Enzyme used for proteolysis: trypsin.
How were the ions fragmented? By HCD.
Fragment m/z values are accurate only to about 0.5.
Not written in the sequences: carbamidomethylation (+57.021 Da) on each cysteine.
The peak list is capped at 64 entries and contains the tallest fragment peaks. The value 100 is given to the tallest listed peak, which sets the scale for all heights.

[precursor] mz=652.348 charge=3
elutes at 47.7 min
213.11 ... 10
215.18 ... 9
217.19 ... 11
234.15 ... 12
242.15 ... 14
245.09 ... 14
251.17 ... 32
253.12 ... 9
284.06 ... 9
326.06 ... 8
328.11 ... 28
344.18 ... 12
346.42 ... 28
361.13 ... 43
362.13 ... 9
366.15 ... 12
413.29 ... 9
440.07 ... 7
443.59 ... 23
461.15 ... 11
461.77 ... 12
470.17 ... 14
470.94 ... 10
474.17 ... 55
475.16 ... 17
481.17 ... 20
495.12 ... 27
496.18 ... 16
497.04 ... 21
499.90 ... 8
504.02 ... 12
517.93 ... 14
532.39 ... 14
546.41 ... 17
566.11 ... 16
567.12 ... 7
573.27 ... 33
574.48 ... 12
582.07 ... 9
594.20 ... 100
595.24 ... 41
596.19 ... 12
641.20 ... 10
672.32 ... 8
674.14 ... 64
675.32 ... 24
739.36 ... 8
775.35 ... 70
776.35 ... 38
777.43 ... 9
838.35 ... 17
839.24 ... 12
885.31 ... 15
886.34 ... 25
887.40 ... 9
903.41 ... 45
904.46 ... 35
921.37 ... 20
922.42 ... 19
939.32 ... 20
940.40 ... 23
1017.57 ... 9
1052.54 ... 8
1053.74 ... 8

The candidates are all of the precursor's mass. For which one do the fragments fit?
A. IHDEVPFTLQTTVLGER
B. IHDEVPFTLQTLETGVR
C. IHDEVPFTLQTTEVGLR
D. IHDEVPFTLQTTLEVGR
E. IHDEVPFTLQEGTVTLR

Choice A, IHDEVPFTLQTTVLGER.

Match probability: 0.99
Marked peaks: 594.20 is b5+; 775.35 is y7+; 674.14 is y6+; 474.17 is y4+; 903.41 is y8+; 361.13 is y3+; 595.24 is b5+ M+1; 776.35 is y7+ M+1; 573.27 is y5+; 251.17 is b2+; 495.12 is b4+; 886.34 is y8-NH3+; 675.32 is y6+ M+1; 921.37 is y16++ or b8-H2O+; 939.32 is b8+; 475.16 is y4+ M+1; 838.35 is b7+; 517.93 is b9-H2O++; 470.17 is b8++; 366.15 is b3+; 461.15 is b8-H2O++; 641.20 is b11++; 362.13 is y3+ M+1; 887.40 is y8-NH3+ M+1; 1052.54 is b9+